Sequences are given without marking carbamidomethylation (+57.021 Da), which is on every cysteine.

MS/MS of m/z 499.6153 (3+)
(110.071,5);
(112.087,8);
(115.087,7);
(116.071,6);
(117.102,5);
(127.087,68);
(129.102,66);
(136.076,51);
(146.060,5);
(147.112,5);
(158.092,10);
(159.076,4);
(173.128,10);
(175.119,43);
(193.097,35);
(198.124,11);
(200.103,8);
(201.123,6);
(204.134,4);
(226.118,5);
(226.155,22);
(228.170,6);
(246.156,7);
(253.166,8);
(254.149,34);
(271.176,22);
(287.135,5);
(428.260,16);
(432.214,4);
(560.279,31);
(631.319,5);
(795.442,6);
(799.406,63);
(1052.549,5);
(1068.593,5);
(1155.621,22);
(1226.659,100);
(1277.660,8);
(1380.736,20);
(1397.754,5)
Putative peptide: VK(+43.01)ASLRPAAGAQER (prob. 0.80) or (+43.01)-VKASLRPAAGAQER (prob. 0.05)
These differ only in where the modification sits.
From protein: Phycobiliprotein ApcE (apcE, P28035)
Residues: 685-698
Species: Synechococcus sp.
Explained peaks for the first candidate:
(110.071,5) [none];
(112.087,8) [R-NH3 immonium];
(115.087,7) [none];
(116.071,6) [none];
(117.102,5) [none];
(127.087,68) [b2-H2O 2+];
(129.102,66) [none];
(136.076,51) [none];
(146.060,5) [none];
(147.112,5) [none];
(158.092,10) [y1-NH3];
(159.076,4) [internal-AS];
(173.128,10) [internal-SL-CO];
(175.119,43) [y1];
(193.097,35) [none];
(198.124,11) [none];
(200.103,8) [internal-AQ];
(201.123,6) [internal-SL];
(204.134,4) [none];
(226.118,5) [none];
(226.155,22) [none];
(228.170,6) [none];
(246.156,7) [none];
(253.166,8) [b2-H2O];
(254.149,34) [b2-NH3];
(271.176,22) [b2];
(287.135,5) [y2-NH3];
(428.260,16) [internal-ASLR];
(432.214,4) [y3];
(560.279,31) [y5];
(631.319,5) [y6];
(795.442,6) [none];
(799.406,63) [y8];
(1052.549,5) [none];
(1068.593,5) [y10];
(1155.621,22) [y11];
(1226.659,100) [y12];
(1277.660,8) [none];
(1380.736,20) [y13-NH3];
(1397.754,5) [y13]

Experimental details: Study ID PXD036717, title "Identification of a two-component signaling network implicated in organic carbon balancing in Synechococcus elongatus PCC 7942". The sample comes from Synechococcus elongatus PCC 7942 = FACHB-805. Proteins were digested with trypsin. The peptides were measured on Q Exactive. The peak lists were processed by MaxQuant, which moves fragments of known charge to their 1+ m/z.